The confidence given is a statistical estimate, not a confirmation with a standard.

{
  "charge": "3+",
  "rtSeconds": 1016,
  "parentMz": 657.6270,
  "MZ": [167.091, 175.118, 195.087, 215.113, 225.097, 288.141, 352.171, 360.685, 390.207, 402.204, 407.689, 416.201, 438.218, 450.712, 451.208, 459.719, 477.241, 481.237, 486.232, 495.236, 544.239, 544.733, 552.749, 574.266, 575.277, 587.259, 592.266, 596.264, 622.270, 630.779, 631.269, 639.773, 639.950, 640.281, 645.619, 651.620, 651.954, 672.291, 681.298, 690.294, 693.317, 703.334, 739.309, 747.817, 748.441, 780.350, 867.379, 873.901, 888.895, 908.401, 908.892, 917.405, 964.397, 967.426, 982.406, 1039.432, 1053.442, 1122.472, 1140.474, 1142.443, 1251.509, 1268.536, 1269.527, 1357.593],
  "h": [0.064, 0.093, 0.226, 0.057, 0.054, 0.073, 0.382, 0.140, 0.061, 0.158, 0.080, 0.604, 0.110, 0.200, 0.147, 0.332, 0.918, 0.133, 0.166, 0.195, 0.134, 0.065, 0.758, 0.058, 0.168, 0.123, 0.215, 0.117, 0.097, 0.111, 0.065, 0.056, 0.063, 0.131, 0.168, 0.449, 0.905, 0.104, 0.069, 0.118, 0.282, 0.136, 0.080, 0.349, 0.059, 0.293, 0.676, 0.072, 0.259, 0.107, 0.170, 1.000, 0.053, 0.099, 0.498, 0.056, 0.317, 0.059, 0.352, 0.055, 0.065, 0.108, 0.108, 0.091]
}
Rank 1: HGSRHQQSADSSTDSGTGR [confident, 99%]
Calculated mass: 1969.8587 Da
Backbone bonds with an ion: 15 of 18
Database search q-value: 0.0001
Species: Homo sapiens
Order not shown by the fragments: S3-R4, G16-G18
What each peak is: 167.09 [a2], 175.12 [y1], 195.09 [b2], 215.11 [y2-NH3], 288.14 [b5++], 352.17 [b6++], 390.21 [y4], 407.69 [b7-NH3++], 416.20 [b7++], 438.22 [b4], 450.71 [b8-H2O++], 451.21 [b8-NH3++], 459.72 [b8++], 477.24 [y5], 486.23 [b9-H2O++], 495.24 [b9++], 544.24 [b10-NH3++], 552.75 [b10++], 575.28 [b5], 587.26 [b11-H2O++], 592.27 [y6], 596.26 [b11++], 630.78 [b12-H2O++], 631.27 [b12-NH3++], 639.77 [b12++], 651.62 [parent-H2O+++], 651.95 [parent-NH3+++], 681.30 [b13-H2O++], 693.32 [y7], 703.33 [b6], 739.31 [b14-NH3++], 747.82 [b14++], 780.35 [y8], 867.38 [y9], 888.90 [y17++], 908.40 [y18-H2O++], 908.89 [y18-NH3++], 917.41 [y18++], 964.40 [y10-H2O], 982.41 [y10], 1053.44 [y11], 1122.47 [y12-H2O], 1140.47 [y12], 1251.51 [y13-NH3], 1268.54 [y13]

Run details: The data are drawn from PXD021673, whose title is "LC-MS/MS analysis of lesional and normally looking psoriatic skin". Species: Homo sapiens. Sample conditions: material: healthy skin; clinical group: healthy volunteer. Proteins were cut into peptides with trypsin. Fragmentation was carried out by HCD, with Q Exactive as the instrument.